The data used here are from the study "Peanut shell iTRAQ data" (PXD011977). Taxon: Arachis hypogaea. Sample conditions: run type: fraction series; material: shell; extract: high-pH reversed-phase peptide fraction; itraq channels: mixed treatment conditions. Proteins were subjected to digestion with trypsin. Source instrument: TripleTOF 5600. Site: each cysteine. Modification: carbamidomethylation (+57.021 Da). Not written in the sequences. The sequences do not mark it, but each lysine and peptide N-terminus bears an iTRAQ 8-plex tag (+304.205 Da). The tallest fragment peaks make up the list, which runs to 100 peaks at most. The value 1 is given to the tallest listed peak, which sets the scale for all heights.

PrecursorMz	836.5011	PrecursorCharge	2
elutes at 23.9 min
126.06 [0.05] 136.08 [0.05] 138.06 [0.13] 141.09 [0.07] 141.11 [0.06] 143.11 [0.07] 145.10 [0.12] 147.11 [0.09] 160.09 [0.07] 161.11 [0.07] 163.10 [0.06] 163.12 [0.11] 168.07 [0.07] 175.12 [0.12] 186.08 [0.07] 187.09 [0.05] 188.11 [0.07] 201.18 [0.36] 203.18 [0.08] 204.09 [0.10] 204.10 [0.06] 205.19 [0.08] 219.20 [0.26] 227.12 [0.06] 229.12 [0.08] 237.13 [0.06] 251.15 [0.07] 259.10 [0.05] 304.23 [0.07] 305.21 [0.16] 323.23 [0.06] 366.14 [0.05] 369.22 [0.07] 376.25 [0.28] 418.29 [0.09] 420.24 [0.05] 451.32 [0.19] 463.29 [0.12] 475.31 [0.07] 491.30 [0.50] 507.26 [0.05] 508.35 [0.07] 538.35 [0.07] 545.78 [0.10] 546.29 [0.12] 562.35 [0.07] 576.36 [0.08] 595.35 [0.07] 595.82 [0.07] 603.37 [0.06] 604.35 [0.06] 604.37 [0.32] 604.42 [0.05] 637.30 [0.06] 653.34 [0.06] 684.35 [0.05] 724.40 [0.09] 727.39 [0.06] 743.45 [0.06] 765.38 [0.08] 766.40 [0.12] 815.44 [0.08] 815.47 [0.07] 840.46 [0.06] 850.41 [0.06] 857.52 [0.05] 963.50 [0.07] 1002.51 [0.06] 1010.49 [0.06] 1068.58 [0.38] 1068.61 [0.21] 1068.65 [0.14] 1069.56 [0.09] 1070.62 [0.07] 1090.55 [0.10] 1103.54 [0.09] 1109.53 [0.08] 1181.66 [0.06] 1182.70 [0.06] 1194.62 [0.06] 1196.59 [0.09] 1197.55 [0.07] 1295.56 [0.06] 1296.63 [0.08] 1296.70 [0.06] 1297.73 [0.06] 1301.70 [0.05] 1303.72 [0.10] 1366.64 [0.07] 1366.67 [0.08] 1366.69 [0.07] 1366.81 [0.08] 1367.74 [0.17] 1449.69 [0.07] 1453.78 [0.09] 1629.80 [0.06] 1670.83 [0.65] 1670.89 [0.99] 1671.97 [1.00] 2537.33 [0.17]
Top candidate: WIPGVGYSGK
Confidence in the match: very likely
Monoisotopic mass: 1670.9606 Da
Error: +16.2 ppm
Intensity explained: 24%
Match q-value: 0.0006
Precursor neutral mass: 1670.988 Da
Peak labels: 136.08 immonium Y, 305.21 whole tag, 451.32 y1, 463.29 a1, 491.30 b1, 508.35 y2, 604.37 b2, 815.44 y5, 857.52 b5, 1068.61 y8, 1181.66 y9, 1671.97 prec